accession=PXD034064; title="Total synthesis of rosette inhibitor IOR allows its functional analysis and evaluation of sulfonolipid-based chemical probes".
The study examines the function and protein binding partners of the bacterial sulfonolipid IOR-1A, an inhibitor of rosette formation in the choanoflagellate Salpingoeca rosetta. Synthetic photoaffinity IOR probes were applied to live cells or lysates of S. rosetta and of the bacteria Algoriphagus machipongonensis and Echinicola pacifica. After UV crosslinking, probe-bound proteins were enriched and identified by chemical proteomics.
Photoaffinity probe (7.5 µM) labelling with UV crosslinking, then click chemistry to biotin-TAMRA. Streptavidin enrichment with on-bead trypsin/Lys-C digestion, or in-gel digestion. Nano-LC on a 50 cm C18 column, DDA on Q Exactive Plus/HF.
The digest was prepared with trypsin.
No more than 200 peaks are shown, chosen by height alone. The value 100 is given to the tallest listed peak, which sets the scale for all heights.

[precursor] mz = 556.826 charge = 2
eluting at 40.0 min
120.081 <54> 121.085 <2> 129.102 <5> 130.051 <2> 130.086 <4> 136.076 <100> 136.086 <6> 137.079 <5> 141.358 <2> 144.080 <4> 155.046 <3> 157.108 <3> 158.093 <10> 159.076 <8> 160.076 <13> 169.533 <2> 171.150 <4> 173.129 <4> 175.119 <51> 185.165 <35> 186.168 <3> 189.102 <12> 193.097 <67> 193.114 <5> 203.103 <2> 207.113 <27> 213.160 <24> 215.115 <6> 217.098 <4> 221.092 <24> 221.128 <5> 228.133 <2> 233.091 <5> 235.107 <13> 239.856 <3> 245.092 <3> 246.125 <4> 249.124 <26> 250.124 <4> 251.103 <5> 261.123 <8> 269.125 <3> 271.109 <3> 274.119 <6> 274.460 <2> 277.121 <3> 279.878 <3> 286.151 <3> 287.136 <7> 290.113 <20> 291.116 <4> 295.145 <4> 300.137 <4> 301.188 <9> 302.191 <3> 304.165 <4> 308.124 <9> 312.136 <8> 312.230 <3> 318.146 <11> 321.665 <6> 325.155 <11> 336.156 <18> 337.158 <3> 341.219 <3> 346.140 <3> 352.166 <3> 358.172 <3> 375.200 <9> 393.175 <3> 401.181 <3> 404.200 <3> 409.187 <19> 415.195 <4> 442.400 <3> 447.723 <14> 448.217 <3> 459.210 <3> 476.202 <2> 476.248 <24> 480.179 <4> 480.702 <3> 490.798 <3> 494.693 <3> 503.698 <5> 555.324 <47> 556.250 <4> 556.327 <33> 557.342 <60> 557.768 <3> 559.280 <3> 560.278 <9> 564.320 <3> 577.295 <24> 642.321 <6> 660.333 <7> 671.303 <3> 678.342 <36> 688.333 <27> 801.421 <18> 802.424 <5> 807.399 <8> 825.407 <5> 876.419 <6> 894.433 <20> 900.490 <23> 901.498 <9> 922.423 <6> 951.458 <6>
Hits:
1. LVVLQQQER (prob. 99%)
PTMs: none
Matched intensity: 22%
Bonds covered: 6 of 8
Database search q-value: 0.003
Source protein: COP9 signalosome complex subunit 2 (PTSG_03980, F2U7F6)
Organism: Salpingoeca rosetta
Observed mass: 1111.637 Da
What each peak is: 175.119 y1; 304.165 y2; 560.278 y4; 688.333 y5; 801.421 y6; 900.490 y7; 213.160 b2; 312.230 b3; 157.108 y1-H2O; 158.093 y1-NH3; 286.151 y2-H2O; 287.136 y2-NH3; 415.195 y3-NH3; 671.303 y5-NH3; 336.156 y5-NH3++; 185.165 a2; 341.219 VLQ internal; 186.168 a2 13C; 802.424 y6 13C; 901.498 y7 13C